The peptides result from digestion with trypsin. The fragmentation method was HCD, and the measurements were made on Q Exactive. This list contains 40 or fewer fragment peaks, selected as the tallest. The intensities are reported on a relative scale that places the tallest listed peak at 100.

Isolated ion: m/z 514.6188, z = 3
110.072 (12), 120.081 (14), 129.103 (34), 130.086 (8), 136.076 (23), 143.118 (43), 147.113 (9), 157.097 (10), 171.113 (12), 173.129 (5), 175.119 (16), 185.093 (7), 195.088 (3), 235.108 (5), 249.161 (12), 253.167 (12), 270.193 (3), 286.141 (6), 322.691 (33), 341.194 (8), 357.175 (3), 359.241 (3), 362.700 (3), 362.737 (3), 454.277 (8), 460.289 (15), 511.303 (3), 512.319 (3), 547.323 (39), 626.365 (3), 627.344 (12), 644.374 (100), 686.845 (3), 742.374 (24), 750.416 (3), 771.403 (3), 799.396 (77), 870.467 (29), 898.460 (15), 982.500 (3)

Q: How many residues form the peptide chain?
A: Residues: 14.

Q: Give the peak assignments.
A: 175.119 is y1 +R | 359.241 is y3 +AL | 460.289 is y4 +T | 547.323 is y5 +S | 644.374 is y6 +P | 322.691 is y6++ | 270.193 is b2 +IR | 512.319 is b4 +LE | 627.344 is b5 +D | 742.374 is b6 +D | 799.396 is b7 +G | 898.460 is b8 +V | 626.365 is y6-H2O | 253.167 is b2-NH3 | 771.403 is a7 | 870.467 is a8 | 129.103 is int(GV-CO) | 157.097 is int(GV) | 185.093 is int(PS) | 286.141 is int(PST) | 357.175 is int(PSTA)

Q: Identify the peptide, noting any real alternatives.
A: IRLEDDGVPSTALR (prob. 99%)

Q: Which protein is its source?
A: Cyclin-dependent kinase 1 (cdk1, P34112), residues 41 to 54.

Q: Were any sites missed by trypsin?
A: 1 skipped, after R2.

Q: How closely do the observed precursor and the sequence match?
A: +8.8 ppm, based on a calculated m/z of 514.6142.